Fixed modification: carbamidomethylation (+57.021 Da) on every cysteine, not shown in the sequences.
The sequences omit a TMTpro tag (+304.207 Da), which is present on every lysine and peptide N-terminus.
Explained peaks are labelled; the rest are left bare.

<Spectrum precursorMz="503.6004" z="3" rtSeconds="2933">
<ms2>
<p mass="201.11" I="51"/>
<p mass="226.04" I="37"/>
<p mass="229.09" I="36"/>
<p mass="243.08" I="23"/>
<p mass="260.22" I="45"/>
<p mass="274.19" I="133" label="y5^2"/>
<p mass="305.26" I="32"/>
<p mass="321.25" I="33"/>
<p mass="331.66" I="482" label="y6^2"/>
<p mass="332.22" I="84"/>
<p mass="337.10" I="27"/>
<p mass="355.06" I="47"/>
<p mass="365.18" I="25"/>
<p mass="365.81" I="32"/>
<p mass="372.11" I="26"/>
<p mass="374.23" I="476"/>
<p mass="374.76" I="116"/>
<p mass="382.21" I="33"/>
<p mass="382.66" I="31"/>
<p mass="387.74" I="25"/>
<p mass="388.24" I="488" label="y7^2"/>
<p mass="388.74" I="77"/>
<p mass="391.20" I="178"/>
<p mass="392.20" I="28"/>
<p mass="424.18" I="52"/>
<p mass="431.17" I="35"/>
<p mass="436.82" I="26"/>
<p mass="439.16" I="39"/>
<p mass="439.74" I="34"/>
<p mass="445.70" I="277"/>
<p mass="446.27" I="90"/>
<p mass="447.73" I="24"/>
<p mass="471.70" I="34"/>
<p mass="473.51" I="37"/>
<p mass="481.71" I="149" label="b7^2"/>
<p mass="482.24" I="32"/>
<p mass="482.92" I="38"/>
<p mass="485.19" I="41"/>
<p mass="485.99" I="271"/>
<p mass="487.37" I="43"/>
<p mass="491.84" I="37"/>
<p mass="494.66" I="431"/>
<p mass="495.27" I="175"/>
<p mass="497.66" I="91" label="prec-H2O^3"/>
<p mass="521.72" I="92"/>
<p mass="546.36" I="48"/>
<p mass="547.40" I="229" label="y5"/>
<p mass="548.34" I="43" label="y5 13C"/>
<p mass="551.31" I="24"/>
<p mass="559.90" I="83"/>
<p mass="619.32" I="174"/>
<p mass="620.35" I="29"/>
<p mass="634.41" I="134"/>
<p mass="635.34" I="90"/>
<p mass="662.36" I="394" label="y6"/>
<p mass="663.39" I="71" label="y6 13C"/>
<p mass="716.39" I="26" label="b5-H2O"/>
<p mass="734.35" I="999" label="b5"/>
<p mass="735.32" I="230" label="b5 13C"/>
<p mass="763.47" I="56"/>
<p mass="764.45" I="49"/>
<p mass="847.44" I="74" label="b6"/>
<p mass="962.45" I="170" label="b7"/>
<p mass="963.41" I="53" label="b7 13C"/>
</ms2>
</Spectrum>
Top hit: ASAVTIDAADDR (80%); something unlisted (20%)
Neutral mass: 1507.779 Da

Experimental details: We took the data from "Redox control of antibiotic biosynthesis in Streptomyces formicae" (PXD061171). organism=Streptomyces formicae. Sample conditions: material: whole-cell biomass; medium: SFM agar; time: 5 days growth. Digestion protease: trypsin. How were the spectra acquired? On Orbitrap Eclipse, using CID. Low-resolution MS/MS; allow 0.5 m/z on fragment masses.